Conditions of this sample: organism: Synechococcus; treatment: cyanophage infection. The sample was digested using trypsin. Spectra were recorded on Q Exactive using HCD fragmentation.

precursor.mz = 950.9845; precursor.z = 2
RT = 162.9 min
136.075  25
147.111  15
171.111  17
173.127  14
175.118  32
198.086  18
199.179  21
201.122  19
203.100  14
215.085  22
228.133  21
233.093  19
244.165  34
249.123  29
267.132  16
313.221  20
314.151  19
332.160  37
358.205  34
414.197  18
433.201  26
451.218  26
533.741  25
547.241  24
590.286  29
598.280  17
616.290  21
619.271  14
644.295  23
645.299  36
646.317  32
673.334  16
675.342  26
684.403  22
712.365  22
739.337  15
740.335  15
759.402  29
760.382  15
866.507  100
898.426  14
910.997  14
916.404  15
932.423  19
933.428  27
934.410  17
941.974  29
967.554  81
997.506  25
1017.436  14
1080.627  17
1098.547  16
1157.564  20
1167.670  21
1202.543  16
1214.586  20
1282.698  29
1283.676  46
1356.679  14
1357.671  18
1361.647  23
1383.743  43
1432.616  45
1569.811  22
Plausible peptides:
* MTVGETDSLTPAQLVNPK: high, 99%
Calculated monoisotopic mass: 1899.9612 Da
Cleavages seen: 11 of 17
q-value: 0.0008
Observed mass: 1899.954 Da
Assignments: 147.111 is y1+ | 215.085 is b2-H2O+ | 233.093 is b2+ | 244.165 is y2+ | 314.151 is b3-H2O+ | 332.160 is b3+ | 358.205 is y3+ | 619.271 is b6+ | 866.507 is y8+ | 916.404 is b9-H2O+ | 934.410 is b9+ | 941.974 is parent-H2O++ | 967.554 is y9+ | 1017.436 is b10-H2O+ | 1080.627 is y10+ | 1167.670 is y11+ | 1282.698 is y12+ | 1383.743 is y13+ | 1569.811 is y15+